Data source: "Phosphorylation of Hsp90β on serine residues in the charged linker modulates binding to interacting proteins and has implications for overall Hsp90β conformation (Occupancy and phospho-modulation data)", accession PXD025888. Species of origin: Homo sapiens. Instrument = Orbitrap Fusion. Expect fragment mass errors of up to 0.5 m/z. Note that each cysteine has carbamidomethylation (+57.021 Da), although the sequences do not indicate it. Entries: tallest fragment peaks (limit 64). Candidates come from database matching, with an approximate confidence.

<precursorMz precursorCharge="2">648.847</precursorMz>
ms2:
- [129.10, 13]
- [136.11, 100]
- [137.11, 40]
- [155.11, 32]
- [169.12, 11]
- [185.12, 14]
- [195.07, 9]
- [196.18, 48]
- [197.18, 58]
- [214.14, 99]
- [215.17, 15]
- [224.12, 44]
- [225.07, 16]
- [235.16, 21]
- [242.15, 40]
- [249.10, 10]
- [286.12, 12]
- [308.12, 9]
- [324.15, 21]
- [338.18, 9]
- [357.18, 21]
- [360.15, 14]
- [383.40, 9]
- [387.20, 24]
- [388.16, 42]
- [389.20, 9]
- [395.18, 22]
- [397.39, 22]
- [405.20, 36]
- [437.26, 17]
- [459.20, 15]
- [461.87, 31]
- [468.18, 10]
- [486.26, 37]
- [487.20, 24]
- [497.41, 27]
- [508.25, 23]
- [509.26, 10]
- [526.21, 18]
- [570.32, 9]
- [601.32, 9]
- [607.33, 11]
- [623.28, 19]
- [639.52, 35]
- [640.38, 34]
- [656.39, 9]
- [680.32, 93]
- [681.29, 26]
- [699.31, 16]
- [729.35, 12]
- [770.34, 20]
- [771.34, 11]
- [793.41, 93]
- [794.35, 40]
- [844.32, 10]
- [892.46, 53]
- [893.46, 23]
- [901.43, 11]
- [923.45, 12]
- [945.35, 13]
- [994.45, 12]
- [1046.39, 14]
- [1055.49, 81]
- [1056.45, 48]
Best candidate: QLYVLGHEAMK[Label:13C(6)15N(2)]
Certainty: near certain, 99%
Modified residues: a heavy SILAC label on K11
Share of listed intensity explained: 61%
Protein: Ubiquitin-like modifier-activating enzyme 1 (UBA1, P22314)
Residues: 58-68
Species: Homo sapiens
Fragment matches:
ion	m/z
immonium Y	136.11
y_1	155.11
a_2	214.14
b_2-H2O	224.12
b_2	242.15
y_2	286.12
y_3	357.18
b_3-H2O	387.20
b_3-NH3	388.16
b_3-NH3 isotope	389.20
y_7^2+ or b_7-H2O^2+	397.39
b_3	405.20
y_4-H2O	468.18
y_4	486.26
y_5	623.28
prec-H2O^2+	639.52
b_6-H2O	656.39
y_6	680.32
y_6 isotope	681.29
y_7	793.41
y_7 isotope	794.35
y_8	892.46
y_8 isotope	893.46
b_8-NH3	923.45
b_9-NH3	994.45
y_9	1055.49
y_9 isotope	1056.45